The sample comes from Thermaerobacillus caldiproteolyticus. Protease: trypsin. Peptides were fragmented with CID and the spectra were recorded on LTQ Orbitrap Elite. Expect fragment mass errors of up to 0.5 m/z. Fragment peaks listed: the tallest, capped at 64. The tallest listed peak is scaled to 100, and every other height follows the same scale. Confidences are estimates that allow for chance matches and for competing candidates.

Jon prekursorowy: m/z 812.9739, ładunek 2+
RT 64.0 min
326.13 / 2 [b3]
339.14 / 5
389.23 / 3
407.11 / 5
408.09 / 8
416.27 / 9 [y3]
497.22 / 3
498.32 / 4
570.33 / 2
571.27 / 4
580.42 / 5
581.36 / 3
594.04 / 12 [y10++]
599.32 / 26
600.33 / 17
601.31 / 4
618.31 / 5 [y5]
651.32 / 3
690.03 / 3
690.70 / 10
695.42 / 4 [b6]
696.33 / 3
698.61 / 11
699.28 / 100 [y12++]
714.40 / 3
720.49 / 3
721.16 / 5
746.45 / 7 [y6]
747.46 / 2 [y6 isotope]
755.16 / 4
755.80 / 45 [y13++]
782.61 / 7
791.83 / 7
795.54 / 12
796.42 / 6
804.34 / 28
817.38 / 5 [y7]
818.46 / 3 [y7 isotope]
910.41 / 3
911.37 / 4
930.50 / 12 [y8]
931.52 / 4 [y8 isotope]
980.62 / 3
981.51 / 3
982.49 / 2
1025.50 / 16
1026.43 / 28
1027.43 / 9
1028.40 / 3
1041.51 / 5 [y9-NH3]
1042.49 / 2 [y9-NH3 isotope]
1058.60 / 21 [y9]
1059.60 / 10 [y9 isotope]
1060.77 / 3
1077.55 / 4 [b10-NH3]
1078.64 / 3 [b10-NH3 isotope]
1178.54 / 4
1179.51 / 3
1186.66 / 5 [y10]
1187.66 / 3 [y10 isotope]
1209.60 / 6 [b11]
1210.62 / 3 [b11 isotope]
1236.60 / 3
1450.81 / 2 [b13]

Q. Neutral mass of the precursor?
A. Result 1623.933 Da; calc: (m/z − 1.00728) × 2.

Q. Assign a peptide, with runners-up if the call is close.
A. {"DIPIKQLAQSDKIR": "secure"}

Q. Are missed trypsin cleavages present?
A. Missed sites: 2, after K5 and K12.